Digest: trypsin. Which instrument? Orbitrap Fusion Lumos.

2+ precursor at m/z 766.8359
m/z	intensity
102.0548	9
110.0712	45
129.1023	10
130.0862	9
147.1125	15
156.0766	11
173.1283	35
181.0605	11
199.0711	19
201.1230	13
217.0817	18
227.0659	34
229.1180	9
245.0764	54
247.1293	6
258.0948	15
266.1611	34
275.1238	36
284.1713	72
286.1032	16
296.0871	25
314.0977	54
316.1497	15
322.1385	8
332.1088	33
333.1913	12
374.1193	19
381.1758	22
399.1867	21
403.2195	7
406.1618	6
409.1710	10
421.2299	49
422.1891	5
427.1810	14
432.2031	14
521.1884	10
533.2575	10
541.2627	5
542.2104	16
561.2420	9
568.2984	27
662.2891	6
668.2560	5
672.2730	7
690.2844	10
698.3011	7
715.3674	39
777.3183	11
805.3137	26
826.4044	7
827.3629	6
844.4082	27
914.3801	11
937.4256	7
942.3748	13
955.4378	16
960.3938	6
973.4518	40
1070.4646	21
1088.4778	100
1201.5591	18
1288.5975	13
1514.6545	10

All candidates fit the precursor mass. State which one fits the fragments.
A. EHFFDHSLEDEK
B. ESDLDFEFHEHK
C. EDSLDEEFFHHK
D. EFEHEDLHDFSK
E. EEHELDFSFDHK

EDSLDEEFFHHK, labeled C. Per candidate, the matched b and y ions number 2 for A, 7 for B, 12 for C, 3 for D and 2 for E.

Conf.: secure, 99%
Annotation:
a1 102.0548
imm. H 110.0712
y1-H2O 129.1023
y1-NH3 130.0862
y1 147.1125
int(SL-CO) 173.1283
int(SL) 201.1230
a2 217.0817
b2-H2O 227.0659
int(LD) 229.1180
b2 245.0764
int(HH-CO) 247.1293
y2-H2O 266.1611
int(HH) 275.1238
y2 284.1713
b3-H2O 314.0977
int(DSL) 316.1497
b3 332.1088
int(DEE) 374.1193
y3-H2O 403.2195
int(EEF) 406.1618
y3 421.2299
b4-H2O 427.1810
int(FFH) 432.2031
int(DEEF) 521.1884
b5-H2O 542.2104
int(EFFH) 561.2420
y4 568.2984
y5 715.3674
y6-H2O 826.4044
y6 844.4082
y7-H2O 955.4378
y7 973.4518
y8-H2O 1070.4646
y8 1088.4778
y9 1201.5591
y10 1288.5975